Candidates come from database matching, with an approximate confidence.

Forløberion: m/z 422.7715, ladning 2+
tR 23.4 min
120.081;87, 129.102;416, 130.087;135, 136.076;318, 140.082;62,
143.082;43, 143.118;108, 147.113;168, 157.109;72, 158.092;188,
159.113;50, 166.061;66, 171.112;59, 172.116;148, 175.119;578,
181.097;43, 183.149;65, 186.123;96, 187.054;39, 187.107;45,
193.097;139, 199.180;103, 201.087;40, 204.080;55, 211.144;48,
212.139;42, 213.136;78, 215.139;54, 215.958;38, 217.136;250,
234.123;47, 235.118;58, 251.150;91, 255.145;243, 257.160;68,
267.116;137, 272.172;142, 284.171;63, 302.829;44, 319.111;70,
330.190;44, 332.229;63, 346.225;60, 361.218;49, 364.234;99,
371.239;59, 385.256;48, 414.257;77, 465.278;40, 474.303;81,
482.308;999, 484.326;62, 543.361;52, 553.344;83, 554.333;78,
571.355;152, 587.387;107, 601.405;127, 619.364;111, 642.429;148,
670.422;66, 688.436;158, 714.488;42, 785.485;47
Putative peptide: RTLLSVR [99%]
PTMs: none
Monoisotopic mass: 843.5290 Da
Mass error: -0.7 ppm
Precursor neutral mass: 843.528 Da
Stretches of unproven order: none
What each peak is: 175.119 y1, 361.218 y3, 474.303 y4, 587.387 y5, 688.436 y6, 371.239 b3, 484.326 b4, 571.355 b5, 670.422 b6, 157.109 y1-H2O, 158.092 y1-NH3, 257.160 y2-NH3, 553.344 b5-H2O, 554.333 b5-NH3, 543.361 a5, 642.429 a6, 414.257 precursor-NH3²⁺
Likely also present: ILHPLPR (2+, m/z 423.27): 272.172 y2, 364.234 b3, 385.256 y3, 482.308 y4, 619.364 y5

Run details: Organisms in this study: Candida albicans and Proteus mirabilis HI4320. Experimental condition: strain: HI4320; medium: KBM cell culture medium; treatment: none (unconditioned medium); time: 5 h. Proteins were proteolysed with trypsin. Instrument used: Q Exactive HF.